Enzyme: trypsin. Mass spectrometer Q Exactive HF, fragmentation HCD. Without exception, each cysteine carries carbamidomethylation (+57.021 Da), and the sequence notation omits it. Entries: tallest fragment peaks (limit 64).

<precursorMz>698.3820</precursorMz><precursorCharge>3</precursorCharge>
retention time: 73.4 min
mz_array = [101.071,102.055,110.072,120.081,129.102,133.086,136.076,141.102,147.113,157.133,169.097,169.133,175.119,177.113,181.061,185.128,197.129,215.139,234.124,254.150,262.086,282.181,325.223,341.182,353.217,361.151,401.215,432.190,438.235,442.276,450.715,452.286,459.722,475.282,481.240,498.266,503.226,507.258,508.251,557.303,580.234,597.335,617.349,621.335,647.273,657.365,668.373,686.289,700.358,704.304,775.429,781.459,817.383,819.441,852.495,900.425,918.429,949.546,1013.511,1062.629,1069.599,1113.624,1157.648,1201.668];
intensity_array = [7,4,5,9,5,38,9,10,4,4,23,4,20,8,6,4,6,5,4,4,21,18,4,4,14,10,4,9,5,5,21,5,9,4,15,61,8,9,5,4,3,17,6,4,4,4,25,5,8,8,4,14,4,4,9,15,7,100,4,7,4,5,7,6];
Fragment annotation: 949.546 is y9, 498.266 is y4, 668.373 is y6, 169.097 is int(PA), 262.086 is b2, 175.119 is y1, 282.181 is int(LPA), 597.335 is y5, 481.240 is y4-NH3, 900.425 is b10-H2O, 353.217 is int(PALA), 781.459 is y7, 141.102 is int(PA-CO), 361.151 is b3, 432.190 is b4, 852.495 is y8, 704.304 is b8, 503.226 is b5, 1062.629 is y10, 918.429 is b10, 197.129 is int(VP), 686.289 is b8-H2O, 452.286 is int(PALAV), 215.139 is int(IT), 185.128 is int(AL), 169.133 is int(VP-CO), 647.273 is b7, 475.282 is y9++, 817.383 is b9, 102.055 is immonium E, 157.133 is int(AL-CO), 401.215 is y3, 1013.511 is b11-H2O
Assignment: NM[+15.9949]VAAGSGITLLPALAVPPER - very strong
PTMs: oxidation on M2
Molecular formula: C92H157N25O28S
Mass error: -5.2 ppm
Bonds covered: 17 of 20
Neutral mass: 2092.124 Da
Order not fixed by the main ion series: N1-M2, G6-S7, P19-E20